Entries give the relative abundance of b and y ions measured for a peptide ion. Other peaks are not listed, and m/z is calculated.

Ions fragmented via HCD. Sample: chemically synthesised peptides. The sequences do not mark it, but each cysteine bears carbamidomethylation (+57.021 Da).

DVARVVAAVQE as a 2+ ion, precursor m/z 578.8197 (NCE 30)
```text
148.060 = 13 = y1
215.103 = 3 = b2
276.119 = 33 = y2
356.211 = 12 = b7^2+
375.187 = 6 = y3
391.730 = 19 = b8^2+
441.264 = 3 = b9^2+
442.241 = 3 = b4
541.309 = 3 = b5
640.378 = 16 = b6
711.415 = 27 = b7
782.452 = 100 = b8
881.520 = 93 = b9
1009.579 = 12 = b10
```

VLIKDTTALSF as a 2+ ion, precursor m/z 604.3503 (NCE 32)
```text
166.086 = 100 = y1
213.160 = 25 = b2
253.118 = 96 = y2
326.244 = 4 = b3
366.202 = 3 = y3
421.753 = 2 = b8^2+
498.274 = 2 = y9^2+
521.811 = 6 = b10^2+
569.366 = 8 = b5
670.413 = 4 = b6
771.461 = 13 = b7
842.498 = 63 = b8
882.457 = 6 = y8
955.582 = 23 = b9
995.541 = 6 = y9
1042.614 = 7 = b10
```

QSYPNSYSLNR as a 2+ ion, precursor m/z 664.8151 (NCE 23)
```text
175.119 = 3 = y1
216.098 = 20 = b2
289.162 = 6 = y2
379.161 = 29 = b3
402.246 = 5 = y3
475.738 = 97 = y8^2+
489.278 = 21 = y4
557.270 = 38 = y9^2+
652.341 = 14 = y5
739.373 = 13 = y6
853.416 = 9 = y7
950.469 = 100 = y8
1113.532 = 16 = y9
1200.564 = 4 = y10
```

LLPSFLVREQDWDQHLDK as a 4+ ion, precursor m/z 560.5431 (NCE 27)
```text
147.113 = 4 = y1
227.175 = 17 = b2
262.140 = 3 = y2
320.674 = 2 = y5^2+
375.224 = 2 = y3
471.227 = 3 = y7^2+
512.283 = 2 = y4
610.304 = 4 = y14^3+
639.315 = 6 = y15^3+
640.341 = 3 = y5
671.666 = 100 = y16^3+
709.360 = 2 = y17^3+
735.342 = 2 = y11^2+
755.368 = 1 = y6
784.876 = 8 = y12^2+
841.418 = 7 = y13^2+
914.952 = 16 = y14^2+
941.448 = 2 = y7
958.469 = 21 = y15^2+
```

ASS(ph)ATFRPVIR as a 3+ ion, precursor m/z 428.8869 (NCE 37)
```text
159.076 = 14 = b2
175.119 = 100 = y1
242.666 = 7 = y4^2+
288.203 = 8 = y2
320.716 = 10 = y5^2+
387.271 = 6 = y3
394.250 = 25 = y6^2+
444.774 = 41 = y7^2+
480.293 = 23 = y8^2+
484.324 = 83 = y4
```

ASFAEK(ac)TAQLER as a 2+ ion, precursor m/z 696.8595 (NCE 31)
```text
159.076 = 5 = b2
175.119 = 19 = y1
304.162 = 17 = y2
306.145 = 24 = b3
377.182 = 13 = b4
417.246 = 23 = y3
444.251 = 8 = y7^2+
506.225 = 5 = b5
508.772 = 5 = y8^2+
544.291 = 7 = y9^2+
545.304 = 26 = y4
616.341 = 50 = y5
617.825 = 6 = y10^2+
676.330 = 4 = b6
717.389 = 100 = y6
777.378 = 2 = b7
848.415 = 1 = b8
887.495 = 70 = y7
1016.537 = 73 = y8
1087.574 = 55 = y9
1089.557 = 1 = b10
1234.643 = 7 = y10
```

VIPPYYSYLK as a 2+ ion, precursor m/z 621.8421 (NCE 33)
```text
147.113 = 17 = y1
213.160 = 7 = b2
260.197 = 5 = y2
423.260 = 2 = y3
467.239 = 31 = y7^2+
510.292 = 5 = y4
515.766 = 100 = y8^2+
673.356 = 10 = y5
836.419 = 13 = y6
933.472 = 46 = y7
1030.524 = 39 = y8
```

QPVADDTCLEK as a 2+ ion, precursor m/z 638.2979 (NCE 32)
```text
147.113 = 32 = y1
226.119 = 2 = b2
276.155 = 25 = y2
325.187 = 4 = b3
389.239 = 19 = y3
476.208 = 2 = y8^2+
549.270 = 19 = y4
574.269 = 7 = y10^2+
650.318 = 43 = y5
727.326 = 1 = b7
765.345 = 49 = y6
880.372 = 84 = y7
951.409 = 100 = y8
1050.477 = 46 = y9
1129.483 = 4 = b10
1147.530 = 2 = y10
```

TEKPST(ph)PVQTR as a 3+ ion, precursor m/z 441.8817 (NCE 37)
```text
175.119 = 41 = y1
231.098 = 17 = b2
276.167 = 23 = y2
300.677 = 14 = y5^2+
404.225 = 100 = y3
456.245 = 4 = b4
483.226 = 5 = y8^2+
503.294 = 65 = y4
600.346 = 64 = y5
```

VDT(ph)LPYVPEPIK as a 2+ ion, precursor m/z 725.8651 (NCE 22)
```text
147.113 = 3 = y1
215.103 = 4 = b2
357.250 = 5 = y3
396.117 = 12 = b3
471.768 = 8 = y8^2+
509.201 = 12 = b4
583.345 = 33 = y5
682.413 = 6 = y6
845.477 = 7 = y7
868.385 = 7 = b7
942.529 = 100 = y8
1055.614 = 3 = y9
1094.481 = 2 = b9
```

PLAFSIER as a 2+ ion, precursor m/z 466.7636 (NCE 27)
```text
175.119 = 4 = y1
211.144 = 33 = b2
282.181 = 16 = b3
417.246 = 3 = y3
429.250 = 2 = b4
504.278 = 13 = y4
651.346 = 28 = y5
722.383 = 100 = y6
835.467 = 32 = y7
```

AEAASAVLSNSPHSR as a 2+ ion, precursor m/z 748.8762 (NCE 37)
```text
175.119 = 7 = y1
201.087 = 61 = b2
262.151 = 9 = y2
272.124 = 59 = b3
343.161 = 10 = b4
399.210 = 3 = y3
430.193 = 8 = b5
449.230 = 2 = y8^2+
496.263 = 25 = y4
501.230 = 11 = b6
583.295 = 14 = y5
600.299 = 3 = b7
697.338 = 21 = y6
784.370 = 80 = y7
897.454 = 100 = y8
996.522 = 55 = y9
1067.559 = 38 = y10
1154.591 = 52 = y11
1225.628 = 14 = y12
1296.666 = 10 = y13
```

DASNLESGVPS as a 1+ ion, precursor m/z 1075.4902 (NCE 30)
```text
203.103 = 48 = y2
388.146 = 24 = b4
501.230 = 100 = b5
630.273 = 22 = b6
717.305 = 19 = b7
774.326 = 53 = b8
873.395 = 25 = b9
```